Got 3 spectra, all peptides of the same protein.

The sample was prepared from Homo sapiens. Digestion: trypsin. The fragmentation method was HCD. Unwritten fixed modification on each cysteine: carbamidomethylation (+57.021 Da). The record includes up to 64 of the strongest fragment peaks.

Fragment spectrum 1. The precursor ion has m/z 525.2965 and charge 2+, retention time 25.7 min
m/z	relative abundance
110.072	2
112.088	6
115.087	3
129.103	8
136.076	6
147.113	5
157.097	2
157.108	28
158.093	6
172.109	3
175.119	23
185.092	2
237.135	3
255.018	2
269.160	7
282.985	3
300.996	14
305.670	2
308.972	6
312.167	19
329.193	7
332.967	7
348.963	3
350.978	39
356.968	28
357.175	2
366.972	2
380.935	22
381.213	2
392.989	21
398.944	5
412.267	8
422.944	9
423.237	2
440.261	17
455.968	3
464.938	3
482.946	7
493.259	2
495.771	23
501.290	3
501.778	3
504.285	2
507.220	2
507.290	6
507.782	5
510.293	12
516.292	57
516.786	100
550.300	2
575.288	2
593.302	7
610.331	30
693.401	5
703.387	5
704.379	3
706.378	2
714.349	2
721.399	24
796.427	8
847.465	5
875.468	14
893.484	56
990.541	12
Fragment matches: y1 = 175.119, y3 = 329.193, y6 = 610.331, y6^2 = 305.670, y8 = 796.427, y9 = 893.484, b4 = 440.261, b5^2 = 269.160, b7 = 721.399, b9 = 875.468, y1-H2O = 157.108, y1-NH3 = 158.093, y3-NH3 = 312.167, y6-NH3 = 593.302, b2-NH3 = 237.135, b4-NH3 = 423.237, b7-H2O = 703.387, b7-NH3 = 704.379, a4 = 412.267, a7 = 693.401, p-H2O^2 = 516.292, p-NH3^2 = 516.786, internal PS-CO = 157.097, internal PS = 185.092, internal PSVP = 381.213, immonium R-NH3 = 112.088
Shortlist:
* RPSVPPSPGR [99%]

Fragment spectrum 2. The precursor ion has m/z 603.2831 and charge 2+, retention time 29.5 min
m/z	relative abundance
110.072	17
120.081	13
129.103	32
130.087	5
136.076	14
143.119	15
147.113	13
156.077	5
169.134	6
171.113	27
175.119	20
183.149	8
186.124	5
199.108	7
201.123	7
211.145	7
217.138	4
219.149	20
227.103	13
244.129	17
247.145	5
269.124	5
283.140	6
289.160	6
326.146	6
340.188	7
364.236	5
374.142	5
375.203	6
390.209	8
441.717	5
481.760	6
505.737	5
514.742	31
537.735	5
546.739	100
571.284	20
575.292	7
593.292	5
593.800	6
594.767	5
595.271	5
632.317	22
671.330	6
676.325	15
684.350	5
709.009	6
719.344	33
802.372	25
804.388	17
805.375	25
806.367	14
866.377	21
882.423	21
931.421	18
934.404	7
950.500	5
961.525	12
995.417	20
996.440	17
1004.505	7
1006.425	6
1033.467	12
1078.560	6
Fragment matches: y1 = 175.119, y2 = 289.160, y3 = 390.209, y5 = 575.292, y6 = 632.317, y7 = 719.344, y8 = 866.377, y9 = 995.417, y10^2 = 546.739, b2 = 211.145, b3 = 340.188, y9-CH4SO = 931.421, y10-CH4SO^2 = 514.742, y10-H2O^2 = 537.735, a2 = 183.149, p-CH4SO^2 = 571.284, p-NH3^2 = 594.767, p-NH3^2 M+1 = 595.271
Shortlist:
* LPEM(+15.99)SGGQTNR [99%]

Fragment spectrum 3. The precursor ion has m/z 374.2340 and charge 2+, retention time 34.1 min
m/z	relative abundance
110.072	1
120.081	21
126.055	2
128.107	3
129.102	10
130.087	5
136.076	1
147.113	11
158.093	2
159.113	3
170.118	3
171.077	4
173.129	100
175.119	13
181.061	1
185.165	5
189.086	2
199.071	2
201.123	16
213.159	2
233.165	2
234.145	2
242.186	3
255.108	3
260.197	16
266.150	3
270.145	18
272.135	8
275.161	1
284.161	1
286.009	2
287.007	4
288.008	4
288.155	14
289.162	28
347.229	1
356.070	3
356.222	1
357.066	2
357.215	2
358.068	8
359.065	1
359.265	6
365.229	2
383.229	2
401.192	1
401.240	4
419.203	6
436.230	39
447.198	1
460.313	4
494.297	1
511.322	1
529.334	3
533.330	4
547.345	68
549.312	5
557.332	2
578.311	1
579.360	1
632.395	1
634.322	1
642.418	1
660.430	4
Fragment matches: y1 = 147.113, y2 = 260.197, y3 = 359.265, y4 = 460.313, y5 = 547.345, y6 = 660.430, b2 = 201.123, b3 = 288.155, y1-H2O = 129.102, y1-NH3 = 130.087, y2-H2O = 242.186, y5-H2O = 529.334, y6-H2O = 642.418, b3-H2O = 270.145, a2 = 173.129, p-H2O^2 = 365.229, internal ST-H2O = 171.077, internal VL-CO = 185.165, internal ST = 189.086, internal VL = 213.159, internal LSTV = 401.240
Shortlist:
* SLSTVLK [99%]

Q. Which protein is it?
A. 1-phosphatidylinositol 3-phosphate 5-kinase (PIKFYVE, Q9Y2I7).